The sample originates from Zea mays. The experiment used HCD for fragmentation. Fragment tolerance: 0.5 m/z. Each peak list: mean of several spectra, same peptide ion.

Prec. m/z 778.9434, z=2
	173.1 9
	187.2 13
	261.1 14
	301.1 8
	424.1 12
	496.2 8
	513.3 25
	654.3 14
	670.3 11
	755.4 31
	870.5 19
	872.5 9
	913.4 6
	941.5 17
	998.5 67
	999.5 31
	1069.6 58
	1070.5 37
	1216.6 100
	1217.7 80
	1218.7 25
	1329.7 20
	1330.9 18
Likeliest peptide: NLIFAGADLEIRPK
Conf.: 99%
PTMs: none
Residues whose order the peaks leave open: N1-L2, L9-E10, I11-K14
Annotated peaks:
513.3	y4
755.4	y6
870.5	y7
941.5	y8
998.5	y9
1069.6	y10
1216.6	y11
1329.7	y12
496.2	y4-NH3
670.3	b7-NH3
999.5	y9 iso1
1070.5	y10 iso1
1217.7	y11 iso1
1330.9	y12 iso1